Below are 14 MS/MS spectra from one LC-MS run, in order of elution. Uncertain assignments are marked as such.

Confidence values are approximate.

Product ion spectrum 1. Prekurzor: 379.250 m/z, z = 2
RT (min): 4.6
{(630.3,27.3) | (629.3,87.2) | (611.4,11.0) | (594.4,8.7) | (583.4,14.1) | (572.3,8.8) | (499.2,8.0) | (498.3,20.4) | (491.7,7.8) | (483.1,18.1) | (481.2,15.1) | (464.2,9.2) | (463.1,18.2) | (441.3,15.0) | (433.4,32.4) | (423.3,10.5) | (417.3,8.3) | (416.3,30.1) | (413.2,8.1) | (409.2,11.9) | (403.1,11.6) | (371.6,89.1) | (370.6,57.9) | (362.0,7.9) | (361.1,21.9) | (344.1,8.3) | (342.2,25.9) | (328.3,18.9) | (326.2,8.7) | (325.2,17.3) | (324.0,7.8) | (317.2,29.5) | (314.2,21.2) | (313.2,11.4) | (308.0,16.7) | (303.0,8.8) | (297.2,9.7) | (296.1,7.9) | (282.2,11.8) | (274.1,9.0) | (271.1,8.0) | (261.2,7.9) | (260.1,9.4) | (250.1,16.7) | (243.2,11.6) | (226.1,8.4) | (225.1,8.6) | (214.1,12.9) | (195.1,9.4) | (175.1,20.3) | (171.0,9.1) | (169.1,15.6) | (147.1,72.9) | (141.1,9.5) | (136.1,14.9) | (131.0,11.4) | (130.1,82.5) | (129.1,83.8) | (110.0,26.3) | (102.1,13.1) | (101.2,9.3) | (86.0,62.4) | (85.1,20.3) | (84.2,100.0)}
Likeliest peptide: KGGVVGIK (99%)
Elemental formula: C34H64N10O9 | Share of listed intensity explained: 43% | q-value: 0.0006
Fragment ions: 147.1 y1, 260.1 y2, 317.2 y3, 416.3 y4, 629.3 y7, 243.2 b3, 342.2 b4, 441.3 b5, 498.3 b6, 611.4 b7, 129.1 y1-H2O, 169.1 b2-NH3, 225.1 b3-H2O, 325.2 b4-NH3, 423.3 b5-H2O, 370.6 prec-H2O++, 86.0 Imm-L/I, 417.3 y4 iso1, 499.2 b6 iso1, 630.3 y7 iso1

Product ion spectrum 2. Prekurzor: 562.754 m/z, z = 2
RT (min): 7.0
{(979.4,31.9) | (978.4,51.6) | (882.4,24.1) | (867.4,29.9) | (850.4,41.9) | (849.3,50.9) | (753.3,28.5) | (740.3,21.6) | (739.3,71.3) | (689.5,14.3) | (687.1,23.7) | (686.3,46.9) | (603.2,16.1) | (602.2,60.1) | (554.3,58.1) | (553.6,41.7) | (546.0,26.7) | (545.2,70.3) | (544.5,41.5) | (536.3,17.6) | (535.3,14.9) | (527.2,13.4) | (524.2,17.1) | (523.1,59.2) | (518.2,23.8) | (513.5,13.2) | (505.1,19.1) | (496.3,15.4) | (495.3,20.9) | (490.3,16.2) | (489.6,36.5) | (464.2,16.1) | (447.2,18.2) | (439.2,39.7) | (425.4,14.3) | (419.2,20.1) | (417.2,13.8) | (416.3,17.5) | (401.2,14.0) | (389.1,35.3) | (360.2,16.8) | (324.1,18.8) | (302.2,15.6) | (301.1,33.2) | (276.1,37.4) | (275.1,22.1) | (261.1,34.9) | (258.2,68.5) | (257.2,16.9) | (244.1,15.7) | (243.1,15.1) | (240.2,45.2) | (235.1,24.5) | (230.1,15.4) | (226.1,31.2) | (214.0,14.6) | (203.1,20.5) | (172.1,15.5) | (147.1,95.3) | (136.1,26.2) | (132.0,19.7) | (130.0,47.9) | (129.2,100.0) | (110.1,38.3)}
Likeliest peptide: (fo)-TQQHYYEK (85%)
Elemental formula: C50H69N13O17 | Share of listed intensity explained: 49% | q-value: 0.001
Fragment ions: 147.1 y1, 276.1 y2, 439.2 y3, 602.2 y4, 739.3 y5, 867.4 y6, 258.2 b2, 523.1 b4, 686.3 b5, 849.3 b6, 978.4 b7, 129.2 y1-H2O, 505.1 b4-H2O, 230.1 a2, 425.4 b6++ or y6-H2O++, 553.6 prec-H2O++, 110.1 Imm-H, 136.1 Imm-Y, 524.2 b4 iso1, 603.2 y4 iso1, 687.1 b5 iso1, 740.3 y5 iso1, 979.4 b7 iso1

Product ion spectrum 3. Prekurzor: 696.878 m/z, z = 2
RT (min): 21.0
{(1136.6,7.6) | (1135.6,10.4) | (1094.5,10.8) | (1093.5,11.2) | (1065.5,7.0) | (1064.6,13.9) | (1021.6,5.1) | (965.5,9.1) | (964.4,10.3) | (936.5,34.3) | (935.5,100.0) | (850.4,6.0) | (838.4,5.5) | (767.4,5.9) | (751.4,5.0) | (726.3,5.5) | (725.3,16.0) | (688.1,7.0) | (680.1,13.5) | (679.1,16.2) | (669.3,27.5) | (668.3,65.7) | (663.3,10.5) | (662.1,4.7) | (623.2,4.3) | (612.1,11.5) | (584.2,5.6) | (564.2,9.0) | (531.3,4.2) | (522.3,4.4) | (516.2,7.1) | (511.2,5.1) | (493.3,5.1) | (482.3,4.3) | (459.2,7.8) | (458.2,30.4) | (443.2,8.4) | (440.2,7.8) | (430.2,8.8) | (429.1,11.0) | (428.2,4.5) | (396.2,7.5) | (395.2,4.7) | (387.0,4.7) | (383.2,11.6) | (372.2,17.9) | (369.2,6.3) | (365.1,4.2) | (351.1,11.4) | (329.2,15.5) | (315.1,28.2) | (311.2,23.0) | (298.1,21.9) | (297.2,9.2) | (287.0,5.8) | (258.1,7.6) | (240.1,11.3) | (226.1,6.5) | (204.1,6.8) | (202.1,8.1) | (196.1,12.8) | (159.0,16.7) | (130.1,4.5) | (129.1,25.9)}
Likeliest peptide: (fo)-TKAEPAVPQAPQK (70%); TK(fo)AEPAVPQAPQK (10%); T(fo)KAEPAVPQAPQK (5%)
Fragment ions for the first candidate: 372.2 y3, 443.2 y4, 668.3 y6, 767.4 y7, 838.4 y8, 935.5 y9, 1064.6 y10, 1135.6 y11, 329.2 b3, 458.2 b4, 725.3 b7, 1021.6 b10, 511.2 b10++, 129.1 y1-H2O, 240.1 b2-H2O, 311.2 b3-H2O, 440.2 b4-H2O, 459.2 b4 iso1, 669.3 y6 iso1, 726.3 b7 iso1, 936.5 y9 iso1, 1065.5 y10 iso1, 1136.6 y11 iso1

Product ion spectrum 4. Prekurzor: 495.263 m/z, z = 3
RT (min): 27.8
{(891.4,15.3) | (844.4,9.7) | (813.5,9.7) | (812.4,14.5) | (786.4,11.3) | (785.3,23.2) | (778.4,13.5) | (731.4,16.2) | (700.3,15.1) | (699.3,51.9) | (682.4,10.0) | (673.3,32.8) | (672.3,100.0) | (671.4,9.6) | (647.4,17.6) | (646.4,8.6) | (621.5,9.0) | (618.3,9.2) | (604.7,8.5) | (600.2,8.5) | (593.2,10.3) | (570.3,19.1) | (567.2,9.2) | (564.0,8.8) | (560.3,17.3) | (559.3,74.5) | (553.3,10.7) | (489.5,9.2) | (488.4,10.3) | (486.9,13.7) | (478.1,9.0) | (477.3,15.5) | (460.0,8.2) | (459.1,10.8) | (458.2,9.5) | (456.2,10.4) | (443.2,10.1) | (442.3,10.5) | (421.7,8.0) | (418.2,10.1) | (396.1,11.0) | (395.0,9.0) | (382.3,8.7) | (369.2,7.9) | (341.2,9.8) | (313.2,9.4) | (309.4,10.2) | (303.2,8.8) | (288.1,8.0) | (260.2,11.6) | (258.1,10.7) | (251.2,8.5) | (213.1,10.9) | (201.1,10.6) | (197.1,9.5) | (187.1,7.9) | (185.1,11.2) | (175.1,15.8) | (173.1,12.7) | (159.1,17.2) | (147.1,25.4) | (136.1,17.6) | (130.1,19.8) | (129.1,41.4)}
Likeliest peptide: KIAEQELLD(-h2o)ASER (30%); KIAEQELLDASE(-h2o)R (30%); KIAEQELLDAS(-h2o)ER (25%)
Fragment ions for the first candidate: 175.1 y1, 559.3 y5, 672.3 y6, 785.3 y7, 458.2 y8++, 313.2 b3, 442.3 b4, 570.3 b5, 699.3 b6, 812.4 b7, 187.1 y3-H2O++, 553.3 b5-NH3, 560.3 y5 iso1, 673.3 y6 iso1, 700.3 b6 iso1, 786.4 y7 iso1, 813.5 b7 iso1

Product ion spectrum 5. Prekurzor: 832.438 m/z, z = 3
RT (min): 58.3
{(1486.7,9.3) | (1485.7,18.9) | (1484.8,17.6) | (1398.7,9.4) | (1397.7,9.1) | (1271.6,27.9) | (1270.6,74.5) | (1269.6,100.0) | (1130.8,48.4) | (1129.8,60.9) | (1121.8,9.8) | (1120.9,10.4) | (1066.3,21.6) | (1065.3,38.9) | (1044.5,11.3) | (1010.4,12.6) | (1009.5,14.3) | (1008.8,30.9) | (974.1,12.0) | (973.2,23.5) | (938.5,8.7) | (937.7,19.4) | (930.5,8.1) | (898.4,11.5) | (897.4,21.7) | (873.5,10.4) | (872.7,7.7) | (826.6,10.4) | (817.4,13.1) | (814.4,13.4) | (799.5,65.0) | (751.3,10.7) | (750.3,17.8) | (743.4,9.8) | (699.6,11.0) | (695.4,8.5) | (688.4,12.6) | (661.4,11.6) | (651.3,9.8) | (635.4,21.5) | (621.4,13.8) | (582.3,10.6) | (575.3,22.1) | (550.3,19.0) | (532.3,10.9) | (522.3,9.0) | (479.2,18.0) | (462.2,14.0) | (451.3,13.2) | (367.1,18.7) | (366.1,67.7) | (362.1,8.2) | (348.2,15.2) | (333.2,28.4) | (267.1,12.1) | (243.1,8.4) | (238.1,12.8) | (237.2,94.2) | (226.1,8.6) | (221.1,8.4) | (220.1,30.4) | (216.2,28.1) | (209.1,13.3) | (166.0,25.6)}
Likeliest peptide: VHELAAEFISKPQ(deam)NLEILEGEK (60%); VHELAAEFISKPQNLEILEGEK as its M+1 isotope (25%); VHELAAEFISKPQN(deam)LEILEGEK (10%)
Fragment ions for the first candidate: 333.2 y3, 462.2 y4, 575.3 y5, 688.4 y6, 817.4 y7, 930.5 y8, 1044.5 y9, 1398.7 y12, 1485.7 y13, 743.4 y13++, 873.5 y15++, 1065.3 y19++, 1129.8 y20++, 237.2 b2, 366.1 b3, 479.2 b4, 550.3 b5, 621.4 b6, 750.3 b7, 897.4 b8, 348.2 b3-H2O, 532.3 b5-H2O, 209.1 a2, 451.3 a4, 522.3 a5, 1008.8 y18++ or b18-H2O++, 826.6 prec-H2O+++, 367.1 b3 iso1, 751.3 b7 iso1, 898.4 b8 iso1, 1486.7 y13 iso1

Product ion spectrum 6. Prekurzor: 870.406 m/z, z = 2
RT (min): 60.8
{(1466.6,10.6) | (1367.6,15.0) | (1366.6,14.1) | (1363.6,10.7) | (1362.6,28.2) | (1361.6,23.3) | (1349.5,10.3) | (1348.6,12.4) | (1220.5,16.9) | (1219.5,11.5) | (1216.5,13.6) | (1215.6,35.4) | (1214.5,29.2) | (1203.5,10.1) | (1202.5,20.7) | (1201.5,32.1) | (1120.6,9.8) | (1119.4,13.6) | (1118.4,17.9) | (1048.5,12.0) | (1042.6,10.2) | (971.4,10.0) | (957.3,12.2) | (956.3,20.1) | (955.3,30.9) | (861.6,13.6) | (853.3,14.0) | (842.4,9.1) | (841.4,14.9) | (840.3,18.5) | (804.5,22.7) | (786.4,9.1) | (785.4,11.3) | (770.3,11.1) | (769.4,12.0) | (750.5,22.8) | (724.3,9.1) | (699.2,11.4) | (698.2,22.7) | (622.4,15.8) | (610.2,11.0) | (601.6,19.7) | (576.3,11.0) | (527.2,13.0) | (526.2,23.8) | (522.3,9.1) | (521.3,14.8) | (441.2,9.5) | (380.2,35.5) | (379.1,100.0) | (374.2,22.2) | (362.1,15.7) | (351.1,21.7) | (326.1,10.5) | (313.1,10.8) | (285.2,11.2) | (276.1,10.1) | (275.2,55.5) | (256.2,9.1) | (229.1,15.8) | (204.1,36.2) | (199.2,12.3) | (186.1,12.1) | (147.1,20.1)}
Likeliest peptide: (fo)-NVHFGDAADYTFVAGK (65%)
Fragment ions: 147.1 y1, 204.1 y2, 275.2 y3, 374.2 y4, 521.3 y5, 622.4 y6, 785.4 y7, 971.4 y9, 1042.6 y10, 1214.5 y12, 1361.6 y13, 379.1 b3, 526.2 b4, 698.2 b6, 769.4 b7, 840.3 b8, 955.3 b9, 1118.4 b10, 1219.5 b11, 610.2 b11++, 1366.6 b12, 186.1 y2-H2O, 362.1 b3-NH3, 1201.5 b11-H2O, 1348.6 b12-H2O, 351.1 a3, 861.6 prec-H2O++, 380.2 b3 iso1, 699.2 b6 iso1, 956.3 b9 iso1, 1119.4 b10 iso1, 1367.6 b12 iso1

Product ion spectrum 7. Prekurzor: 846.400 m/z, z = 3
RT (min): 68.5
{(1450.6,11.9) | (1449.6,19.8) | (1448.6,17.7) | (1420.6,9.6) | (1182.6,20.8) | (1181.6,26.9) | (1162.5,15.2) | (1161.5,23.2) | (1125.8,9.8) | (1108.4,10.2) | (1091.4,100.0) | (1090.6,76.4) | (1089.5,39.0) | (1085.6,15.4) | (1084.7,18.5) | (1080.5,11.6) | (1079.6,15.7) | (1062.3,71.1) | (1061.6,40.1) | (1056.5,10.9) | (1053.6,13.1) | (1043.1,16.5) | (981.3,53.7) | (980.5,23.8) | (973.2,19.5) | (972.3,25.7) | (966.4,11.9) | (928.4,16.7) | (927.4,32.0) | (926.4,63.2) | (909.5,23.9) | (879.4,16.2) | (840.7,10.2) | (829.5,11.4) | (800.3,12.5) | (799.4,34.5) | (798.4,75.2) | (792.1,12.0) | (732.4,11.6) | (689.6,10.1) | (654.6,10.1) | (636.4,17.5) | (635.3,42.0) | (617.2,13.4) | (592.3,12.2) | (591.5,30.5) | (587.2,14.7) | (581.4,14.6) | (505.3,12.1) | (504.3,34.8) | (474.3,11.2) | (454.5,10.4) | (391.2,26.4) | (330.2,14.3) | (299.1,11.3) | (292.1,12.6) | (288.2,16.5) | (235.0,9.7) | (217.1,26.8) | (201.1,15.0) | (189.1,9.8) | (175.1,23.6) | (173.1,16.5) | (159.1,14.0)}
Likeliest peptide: SEAPPHIFSISD(-h2o)NAYQYMLTDR (65%); SEAPPHIFSIS(-h2o)DNAYQYMLTDR (25%)
Fragment ions for the first candidate: 175.1 y1, 391.2 y3, 504.3 y4, 635.3 y5, 798.4 y6, 926.4 y7, 1089.5 y8, 1125.8 y19++, 1161.5 y20++, 217.1 b2, 288.2 b3, 732.4 b7, 879.4 b8, 966.4 b9, 1079.6 b10, 689.6 b13++, 1448.6 b14, 617.2 y5-H2O, 1061.6 b10-H2O, 189.1 a2, 840.7 prec-H2O+++, 505.3 y4 iso1, 636.4 y5 iso1, 799.4 y6 iso1, 927.4 y7 iso1, 1080.5 b10 iso1, 1449.6 b14 iso1

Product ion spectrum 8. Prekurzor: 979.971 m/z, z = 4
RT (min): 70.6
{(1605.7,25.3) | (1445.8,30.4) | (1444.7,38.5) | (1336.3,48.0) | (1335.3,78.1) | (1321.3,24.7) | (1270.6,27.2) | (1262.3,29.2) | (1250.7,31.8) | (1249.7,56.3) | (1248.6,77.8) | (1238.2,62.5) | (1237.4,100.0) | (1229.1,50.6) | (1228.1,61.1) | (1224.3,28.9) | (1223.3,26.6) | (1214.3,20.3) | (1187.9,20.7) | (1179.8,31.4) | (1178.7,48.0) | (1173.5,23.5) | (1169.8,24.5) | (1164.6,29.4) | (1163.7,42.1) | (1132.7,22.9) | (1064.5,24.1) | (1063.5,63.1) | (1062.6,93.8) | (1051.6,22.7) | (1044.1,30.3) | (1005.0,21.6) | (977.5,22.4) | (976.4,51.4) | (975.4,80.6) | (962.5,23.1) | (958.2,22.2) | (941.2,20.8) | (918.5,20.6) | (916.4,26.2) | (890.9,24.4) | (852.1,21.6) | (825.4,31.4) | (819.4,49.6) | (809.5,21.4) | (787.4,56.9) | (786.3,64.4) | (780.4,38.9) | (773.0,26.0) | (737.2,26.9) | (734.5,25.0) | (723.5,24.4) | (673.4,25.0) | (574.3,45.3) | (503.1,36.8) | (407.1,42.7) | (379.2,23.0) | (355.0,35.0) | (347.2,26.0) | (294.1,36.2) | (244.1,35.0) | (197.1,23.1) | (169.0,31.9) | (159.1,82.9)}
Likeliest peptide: LGVHPLSC(gsh)HGWVLGEHGDSSVPVWSGMNVAGVSLK (35%)
Fragment ions: 347.2 y3, 574.3 y6, 673.4 y7, 787.4 y8, 918.5 y9, 975.4 y10, 1062.6 y11, 1248.6 y12, 1444.7 y14, 1163.7 y23++, 407.1 b4, 1187.9 b20++, 1237.4 b21++, 825.4 b21+++, 1335.3 b23++, 1044.1 b27+++, 1005.0 y20-H2O++, 1178.7 b20-H2O++, 1228.1 b21-H2O++, 379.2 a4, 159.1 Imm-W, 976.4 y10 iso1, 1063.5 y11 iso1, 1249.7 y12 iso1, 1445.8 y14 iso1

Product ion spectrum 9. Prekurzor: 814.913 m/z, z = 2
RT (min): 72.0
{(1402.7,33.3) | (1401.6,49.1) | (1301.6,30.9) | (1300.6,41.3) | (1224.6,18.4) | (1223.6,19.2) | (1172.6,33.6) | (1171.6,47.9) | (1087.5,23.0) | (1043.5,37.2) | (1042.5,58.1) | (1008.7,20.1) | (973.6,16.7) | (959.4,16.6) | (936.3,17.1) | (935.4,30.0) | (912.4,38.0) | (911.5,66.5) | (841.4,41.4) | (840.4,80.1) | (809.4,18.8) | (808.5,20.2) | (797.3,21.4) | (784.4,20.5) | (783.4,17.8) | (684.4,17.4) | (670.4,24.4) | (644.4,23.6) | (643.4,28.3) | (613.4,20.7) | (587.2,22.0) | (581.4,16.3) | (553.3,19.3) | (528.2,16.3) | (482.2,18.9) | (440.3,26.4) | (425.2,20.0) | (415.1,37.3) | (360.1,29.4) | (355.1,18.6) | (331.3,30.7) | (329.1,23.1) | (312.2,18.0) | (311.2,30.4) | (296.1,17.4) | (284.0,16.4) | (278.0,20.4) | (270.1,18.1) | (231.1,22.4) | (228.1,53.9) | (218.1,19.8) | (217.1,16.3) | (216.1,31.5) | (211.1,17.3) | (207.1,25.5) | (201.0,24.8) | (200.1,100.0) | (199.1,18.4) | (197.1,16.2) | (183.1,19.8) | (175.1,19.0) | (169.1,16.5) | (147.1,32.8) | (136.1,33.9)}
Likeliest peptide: NLTEEMAGLD(-h2o)EIIAK (65%); NLTEEMAGLDE(-h2o)IIAK (25%)
Fragment ions for the first candidate: 147.1 y1, 218.1 y2, 331.3 y3, 670.4 y6, 783.4 y7, 840.4 y8, 911.5 y9, 1042.5 y10, 1171.6 y11, 1300.6 y12, 1401.6 y13, 228.1 b2, 329.1 b3, 587.2 b5, 959.4 b9, 211.1 b2-NH3, 311.2 b3-H2O, 440.3 b4-H2O, 200.1 a2, 841.4 y8 iso1, 912.4 y9 iso1, 1043.5 y10 iso1, 1172.6 y11 iso1, 1301.6 y12 iso1, 1402.7 y13 iso1

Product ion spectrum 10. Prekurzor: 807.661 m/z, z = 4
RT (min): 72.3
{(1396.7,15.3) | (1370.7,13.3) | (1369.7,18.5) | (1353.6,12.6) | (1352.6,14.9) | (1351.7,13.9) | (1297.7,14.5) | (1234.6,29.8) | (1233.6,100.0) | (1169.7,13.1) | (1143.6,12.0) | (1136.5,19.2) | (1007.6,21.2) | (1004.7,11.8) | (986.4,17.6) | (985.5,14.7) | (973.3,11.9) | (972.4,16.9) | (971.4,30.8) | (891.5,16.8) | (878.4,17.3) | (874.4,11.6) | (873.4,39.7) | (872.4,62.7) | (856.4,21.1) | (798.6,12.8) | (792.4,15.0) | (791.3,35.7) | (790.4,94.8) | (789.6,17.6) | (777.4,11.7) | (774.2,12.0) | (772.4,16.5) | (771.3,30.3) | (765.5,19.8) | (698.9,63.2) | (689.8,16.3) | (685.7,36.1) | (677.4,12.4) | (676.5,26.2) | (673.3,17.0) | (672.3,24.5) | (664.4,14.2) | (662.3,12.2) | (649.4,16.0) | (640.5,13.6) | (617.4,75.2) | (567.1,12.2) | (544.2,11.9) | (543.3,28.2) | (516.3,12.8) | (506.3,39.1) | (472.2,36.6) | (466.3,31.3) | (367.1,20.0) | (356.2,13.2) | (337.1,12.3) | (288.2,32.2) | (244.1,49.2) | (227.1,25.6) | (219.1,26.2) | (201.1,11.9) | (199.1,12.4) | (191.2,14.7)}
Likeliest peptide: KYTLPPGVDPTQVSSSLSPEGTLTVEAPMPK as its M+1 isotope (70%)
Fragment ions: 244.1 y2, 472.2 y4, 543.3 y5, 672.3 y6, 771.3 y7, 872.4 y8, 985.5 y9, 1143.6 y11, 1369.7 y13, 506.3 b4, 856.4 b8, 971.4 b9, 1297.7 b12, 649.4 b12++, 1396.7 b13, 698.9 b13++, 1351.7 y13-H2O, 544.2 y5 iso1, 772.4 y7 iso1, 873.4 y8 iso1, 972.4 b9 iso1, 1370.7 y13 iso1

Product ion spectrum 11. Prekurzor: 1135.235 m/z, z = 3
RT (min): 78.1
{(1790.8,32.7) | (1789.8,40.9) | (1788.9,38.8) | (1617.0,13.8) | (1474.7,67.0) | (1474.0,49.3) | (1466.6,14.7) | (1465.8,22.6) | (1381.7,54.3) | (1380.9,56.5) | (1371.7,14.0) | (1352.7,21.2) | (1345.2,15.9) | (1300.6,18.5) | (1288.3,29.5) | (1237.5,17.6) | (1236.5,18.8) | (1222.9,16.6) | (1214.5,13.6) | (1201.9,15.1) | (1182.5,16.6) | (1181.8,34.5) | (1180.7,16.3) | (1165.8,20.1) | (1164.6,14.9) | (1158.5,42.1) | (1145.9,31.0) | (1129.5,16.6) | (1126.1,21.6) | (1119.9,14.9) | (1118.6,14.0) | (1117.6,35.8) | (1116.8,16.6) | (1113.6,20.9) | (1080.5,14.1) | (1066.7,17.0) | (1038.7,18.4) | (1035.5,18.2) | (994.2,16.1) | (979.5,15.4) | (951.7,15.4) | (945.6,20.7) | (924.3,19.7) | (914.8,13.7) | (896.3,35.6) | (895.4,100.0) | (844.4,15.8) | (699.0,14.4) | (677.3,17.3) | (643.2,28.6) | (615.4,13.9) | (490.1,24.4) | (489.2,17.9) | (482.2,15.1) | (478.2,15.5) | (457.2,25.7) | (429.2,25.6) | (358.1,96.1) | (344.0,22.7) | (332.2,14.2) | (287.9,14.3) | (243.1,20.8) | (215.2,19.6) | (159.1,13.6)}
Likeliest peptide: IEDVWGENVALTWTPPKDDGNAAITGYTIQ(deam)K (45%); IEDVWGENVALTWTPPKDDGNAAITGYTIQK as its M+1 isotope (35%)
Fragment ions for the first candidate: 490.1 y4, 924.3 y8, 1180.7 y11, 895.4 y17++, 1145.9 y21++, 1181.8 y22++, 1380.9 y26++, 1474.7 y27++, 243.1 b2, 358.1 b3, 457.2 b4, 643.2 b5, 1113.6 b10, 1080.5 y20-H2O++, 215.2 a2, 429.2 a4, 1288.3 y24++ or b24-H2O++, 1352.7 y13 or y25++, 1129.5 prec-H2O+++, 159.1 Imm-W

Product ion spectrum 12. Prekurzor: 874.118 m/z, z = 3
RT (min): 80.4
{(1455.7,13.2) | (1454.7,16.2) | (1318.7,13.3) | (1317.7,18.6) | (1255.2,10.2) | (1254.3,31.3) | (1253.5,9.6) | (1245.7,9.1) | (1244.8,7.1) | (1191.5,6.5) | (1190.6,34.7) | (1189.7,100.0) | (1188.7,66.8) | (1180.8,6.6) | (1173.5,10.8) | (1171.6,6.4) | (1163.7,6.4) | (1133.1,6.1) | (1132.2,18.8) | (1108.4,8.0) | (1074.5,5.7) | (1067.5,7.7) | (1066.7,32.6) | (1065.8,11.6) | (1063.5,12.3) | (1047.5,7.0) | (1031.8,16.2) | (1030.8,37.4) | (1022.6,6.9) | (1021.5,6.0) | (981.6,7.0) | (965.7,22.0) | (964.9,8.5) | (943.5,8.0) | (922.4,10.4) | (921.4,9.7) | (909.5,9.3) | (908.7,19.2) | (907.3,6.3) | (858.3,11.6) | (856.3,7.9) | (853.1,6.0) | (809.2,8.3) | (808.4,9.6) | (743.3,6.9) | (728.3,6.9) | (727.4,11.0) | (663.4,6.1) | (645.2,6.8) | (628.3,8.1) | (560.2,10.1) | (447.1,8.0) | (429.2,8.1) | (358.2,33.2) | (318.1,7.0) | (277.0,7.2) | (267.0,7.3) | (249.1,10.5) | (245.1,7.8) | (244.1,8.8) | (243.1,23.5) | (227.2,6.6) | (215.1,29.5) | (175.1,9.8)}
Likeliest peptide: IEDMAMLTFLHEPAVLYNLKDR as its M+1 isotope (95%)
Elemental formula: C118H187N29O34S2 | Share of listed intensity explained: 42% | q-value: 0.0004
Fragment ions: 175.1 y1, 645.2 y5, 808.4 y6, 921.4 y7, 1188.7 y10, 1317.7 y11, 1454.7 y12, 858.3 y14++, 908.7 y15++, 964.9 y16++, 1030.8 y17++, 1253.5 y21++, 243.1 b2, 358.2 b3, 560.2 b5, 628.3 y5-NH3, 1074.5 y9-NH3, 1171.6 y10-NH3, 1021.5 y17-H2O++, 1244.8 y21-H2O++, 215.1 a2, 663.4 a6, 1318.7 y11 iso1, 1455.7 y12 iso1

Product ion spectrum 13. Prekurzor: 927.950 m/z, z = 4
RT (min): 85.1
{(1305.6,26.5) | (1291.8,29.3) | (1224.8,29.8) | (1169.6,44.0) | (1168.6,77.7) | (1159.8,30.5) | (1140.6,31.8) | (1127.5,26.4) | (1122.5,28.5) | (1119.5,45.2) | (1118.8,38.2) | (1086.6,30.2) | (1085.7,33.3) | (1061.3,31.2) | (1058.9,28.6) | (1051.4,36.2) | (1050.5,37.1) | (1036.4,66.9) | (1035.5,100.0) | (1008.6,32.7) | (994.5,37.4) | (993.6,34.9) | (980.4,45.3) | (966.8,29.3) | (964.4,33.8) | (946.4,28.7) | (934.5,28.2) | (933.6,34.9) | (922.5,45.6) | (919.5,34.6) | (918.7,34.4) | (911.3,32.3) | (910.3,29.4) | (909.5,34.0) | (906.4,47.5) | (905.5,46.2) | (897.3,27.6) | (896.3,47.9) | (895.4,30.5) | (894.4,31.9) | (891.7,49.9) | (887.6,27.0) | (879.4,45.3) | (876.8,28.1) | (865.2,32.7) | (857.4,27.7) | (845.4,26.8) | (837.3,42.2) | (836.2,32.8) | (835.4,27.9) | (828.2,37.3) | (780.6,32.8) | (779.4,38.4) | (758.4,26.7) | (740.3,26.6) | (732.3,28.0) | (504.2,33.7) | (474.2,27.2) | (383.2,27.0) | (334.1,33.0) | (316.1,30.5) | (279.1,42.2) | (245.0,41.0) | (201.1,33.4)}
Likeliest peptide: KIEFEQFLPM(ox)MQAISNNKDQATYEDFVEGLR as its M+1 isotope (75%)
Fragment ions: 474.2 y4, 835.4 y7, 964.4 y8, 1127.5 y9, 993.6 y17++, 1085.7 y19++, 922.5 b7, 1035.5 b8, 905.5 b15++, 946.4 y8-H2O, 758.4 b6-NH3, 1036.4 b8 iso1

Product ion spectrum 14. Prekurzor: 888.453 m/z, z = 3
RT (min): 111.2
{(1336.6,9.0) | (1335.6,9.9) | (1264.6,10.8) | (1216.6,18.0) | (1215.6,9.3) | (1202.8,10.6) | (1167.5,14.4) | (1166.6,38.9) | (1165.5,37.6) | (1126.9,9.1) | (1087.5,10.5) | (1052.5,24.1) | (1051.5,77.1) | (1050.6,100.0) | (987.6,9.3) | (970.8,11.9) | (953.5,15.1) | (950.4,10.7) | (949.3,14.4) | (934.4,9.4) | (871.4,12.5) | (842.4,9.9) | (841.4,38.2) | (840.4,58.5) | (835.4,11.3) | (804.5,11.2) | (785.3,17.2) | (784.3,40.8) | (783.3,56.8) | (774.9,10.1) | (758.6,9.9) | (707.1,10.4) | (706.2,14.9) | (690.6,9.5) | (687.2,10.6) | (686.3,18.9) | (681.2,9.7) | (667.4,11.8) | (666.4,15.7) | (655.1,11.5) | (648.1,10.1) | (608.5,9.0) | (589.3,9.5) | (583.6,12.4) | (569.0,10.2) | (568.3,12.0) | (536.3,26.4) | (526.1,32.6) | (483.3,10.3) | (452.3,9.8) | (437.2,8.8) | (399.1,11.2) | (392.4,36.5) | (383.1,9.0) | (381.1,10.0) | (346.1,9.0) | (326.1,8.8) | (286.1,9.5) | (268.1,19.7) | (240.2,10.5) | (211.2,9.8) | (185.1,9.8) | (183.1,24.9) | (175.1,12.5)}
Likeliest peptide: FGC(triox)GPPVEIGPILAVDPLGPPTSPER (75%)
Fragment ions: 175.1 y1, 589.3 y5, 686.3 y6, 783.3 y7, 392.4 y7++, 840.4 y8, 953.5 y9, 1050.6 y10, 526.1 y10++, 1165.5 y11, 1264.6 y12, 1335.6 y13, 706.2 b7, 835.4 b8, 1215.6 b12, 286.1 y2-H2O, 383.1 y3-H2O, 687.2 y6 iso1, 841.4 y8 iso1, 1051.5 y10 iso1, 1336.6 y13 iso1

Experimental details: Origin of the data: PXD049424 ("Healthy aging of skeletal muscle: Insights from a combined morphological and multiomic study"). Material from Homo sapiens was analysed. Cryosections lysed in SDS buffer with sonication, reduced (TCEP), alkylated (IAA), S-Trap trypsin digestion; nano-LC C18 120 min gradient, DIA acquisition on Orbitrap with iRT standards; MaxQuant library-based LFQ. Conditions of this sample: material: skeletal muscle biopsy; clinical group: healthy (no neuromuscular disorder); extract: whole tissue protein lysate, tryptic digest. Enzymatic digestion was performed using trypsin. The peptide ions were fragmented by HCD; the mass spectrometer was Orbitrap Fusion Lumos. Fragment m/z values are accurate only to about 0.5.